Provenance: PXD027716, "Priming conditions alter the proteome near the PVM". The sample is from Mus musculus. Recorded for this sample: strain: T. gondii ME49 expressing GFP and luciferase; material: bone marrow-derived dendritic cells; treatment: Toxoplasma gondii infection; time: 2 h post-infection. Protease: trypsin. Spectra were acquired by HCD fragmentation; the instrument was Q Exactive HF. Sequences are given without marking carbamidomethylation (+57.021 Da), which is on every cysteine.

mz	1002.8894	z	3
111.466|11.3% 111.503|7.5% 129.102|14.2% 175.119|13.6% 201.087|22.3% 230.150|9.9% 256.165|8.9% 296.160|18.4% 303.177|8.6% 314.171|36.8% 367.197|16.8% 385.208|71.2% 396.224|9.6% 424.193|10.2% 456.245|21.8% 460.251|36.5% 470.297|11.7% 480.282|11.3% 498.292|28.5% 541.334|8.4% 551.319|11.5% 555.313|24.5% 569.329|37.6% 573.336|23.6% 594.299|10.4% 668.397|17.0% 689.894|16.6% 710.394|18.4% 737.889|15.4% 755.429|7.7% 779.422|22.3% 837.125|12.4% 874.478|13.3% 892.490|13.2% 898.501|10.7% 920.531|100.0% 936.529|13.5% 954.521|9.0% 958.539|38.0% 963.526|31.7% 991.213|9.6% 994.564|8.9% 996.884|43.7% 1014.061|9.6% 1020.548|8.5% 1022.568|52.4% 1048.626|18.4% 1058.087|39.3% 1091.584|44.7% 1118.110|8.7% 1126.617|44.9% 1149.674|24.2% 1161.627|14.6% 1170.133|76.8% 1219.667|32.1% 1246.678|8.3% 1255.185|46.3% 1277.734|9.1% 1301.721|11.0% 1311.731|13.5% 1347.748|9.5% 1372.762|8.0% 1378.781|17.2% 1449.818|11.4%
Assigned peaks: 460.251 -> y5; 573.336 -> y6; 710.394 -> y7; 920.531 -> y9; 1048.626 -> y10; 1149.674 -> y11; 1277.734 -> y12; 1378.781 -> y13; 689.894 -> y13^2; 1449.818 -> y14; 958.539 -> y19^2; 1022.568 -> y21^2; 1058.087 -> y22^2; 1126.617 -> y23^2; 1170.133 -> y24^2; 1219.667 -> y25^2; 1255.185 -> y26^2; 1311.731 -> y27^2; 898.501 -> y28^3; 201.087 -> b2; 314.171 -> b3; 385.208 -> b4; 498.292 -> b5; 569.329 -> b6; 668.397 -> b7; 755.429 -> b8; 892.490 -> b9; 963.526 -> b10; 1020.548 -> b11; 1091.584 -> b12; 1301.721 -> b14; 1372.762 -> b15; 779.422 -> b17^2; 129.102 -> y1-H2O; 1014.061 -> y21-NH3^2; 1118.110 -> y23-NH3^2; 1161.627 -> y24-NH3^2; 1246.678 -> y26-NH3^2; 296.160 -> b3-H2O; 367.197 -> b4-H2O; 480.282 -> b5-H2O; 551.319 -> b6-H2O; 874.478 -> b9-H2O; 470.297 -> a5; 541.334 -> a6; 996.884 -> precursor-H2O^3; 230.150 -> TK internal; 256.165 -> ALA internal; 396.224 -> PIAN internal
Best match: EALAIAVSHAGAPIANAATQTKPLHIGNAAK, 0.99
Mods: none | Formula: C132H220N40O40 | Theoretical neutral mass: 3005.6411 Da | Precursor mass error: +1.8 ppm | Share of listed intensity explained: 87% | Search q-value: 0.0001 | Protein match: Cis-aconitate decarboxylase (Acod1, P54987) | Taxon: Mus musculus | Neutral mass: 3005.646 Da